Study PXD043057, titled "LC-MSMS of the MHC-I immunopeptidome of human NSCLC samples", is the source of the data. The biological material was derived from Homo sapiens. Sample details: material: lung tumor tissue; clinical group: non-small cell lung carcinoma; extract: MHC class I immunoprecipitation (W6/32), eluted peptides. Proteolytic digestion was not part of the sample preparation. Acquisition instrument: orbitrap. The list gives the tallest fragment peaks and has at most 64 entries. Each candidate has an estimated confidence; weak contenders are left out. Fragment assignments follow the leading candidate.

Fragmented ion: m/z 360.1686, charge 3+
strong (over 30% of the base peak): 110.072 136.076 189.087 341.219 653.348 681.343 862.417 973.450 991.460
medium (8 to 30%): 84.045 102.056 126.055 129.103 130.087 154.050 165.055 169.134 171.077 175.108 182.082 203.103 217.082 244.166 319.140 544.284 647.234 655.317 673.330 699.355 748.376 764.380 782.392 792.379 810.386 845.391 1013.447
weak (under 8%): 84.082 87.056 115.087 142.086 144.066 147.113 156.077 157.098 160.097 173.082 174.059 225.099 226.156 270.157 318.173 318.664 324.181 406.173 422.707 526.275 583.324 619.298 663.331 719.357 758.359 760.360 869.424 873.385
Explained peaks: y_1 at 182.082; y_2 at 319.140; y_3 at 406.173; y_6 at 748.376; y_7 at 862.417; y_8 at 991.460; b_2 at 217.082; b_6 at 673.330; b_7 at 760.360; y_7-17 at 845.391; y_7-18^2 at 422.707; y_8-18 at 973.450; b_6-18 at 655.317; a_2 at 189.087; internal-SH at 225.099; immonium E-18 at 84.045; immonium N at 87.056; immonium E at 102.056; immonium H at 110.072; immonium Y at 136.076
Assignment: SENSRVSHY (confidence 99%)
Chemical formula: C44H67N15O17; Error: +0.0 ppm; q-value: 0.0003; Observed mass: 1077.484 Da; Order taken from the database: S4-V6